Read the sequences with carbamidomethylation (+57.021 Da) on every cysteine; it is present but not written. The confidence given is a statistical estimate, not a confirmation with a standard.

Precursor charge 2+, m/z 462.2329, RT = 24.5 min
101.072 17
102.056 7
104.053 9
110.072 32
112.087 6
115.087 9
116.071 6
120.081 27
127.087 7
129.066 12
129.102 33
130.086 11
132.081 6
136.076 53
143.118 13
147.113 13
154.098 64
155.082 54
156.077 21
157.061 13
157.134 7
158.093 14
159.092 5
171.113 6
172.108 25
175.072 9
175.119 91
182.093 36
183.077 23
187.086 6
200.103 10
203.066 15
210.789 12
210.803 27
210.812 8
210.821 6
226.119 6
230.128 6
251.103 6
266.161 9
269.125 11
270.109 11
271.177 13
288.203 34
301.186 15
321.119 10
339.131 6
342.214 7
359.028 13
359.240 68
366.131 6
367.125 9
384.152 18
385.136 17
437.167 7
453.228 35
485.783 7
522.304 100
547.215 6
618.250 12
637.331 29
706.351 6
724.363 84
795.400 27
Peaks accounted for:
101.07 → a1+
112.09 → R-NH3 immonium
136.08 → Y immonium
158.09 → y1-NH3+
172.11 → a2+
175.07 → int. SD-CO
175.12 → y1+
182.09 → b2-H2O+
183.08 → b2-NH3+
200.10 → b2+
203.07 → int. SD
269.13 → b3-H2O+
270.11 → b3-NH3+
271.18 → y2-NH3+
288.20 → y2+
342.21 → y3-NH3+
359.24 → y3+
366.13 → int. SDY
384.15 → b4-H2O+
385.14 → b4-NH3+
437.17 → int. ASDY
453.23 → precursor-H2O++
522.30 → y4+
547.22 → b5-H2O+
618.25 → b6-H2O+
637.33 → y5+
706.35 → y6-H2O+
724.36 → y6+
795.40 → y7+
Suggested sequence: QASDYALR (0.99)
Modifications: none; Formula: C39H62N12O14; Theoretical neutral mass: 922.4508 Da; Error: +0.4 ppm; Matched intensity: 61%; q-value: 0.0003; Measured neutral mass: 922.451 Da; Order not shown by the fragments: none

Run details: The origin of the sample is Macrostomum lignano. Recorded for this sample: strain: DV1; material: tail tissue; extract: deglycosylated. Peptides were produced with trypsin as the protease. Recorded with HCD fragmentation (instrument: Q Exactive).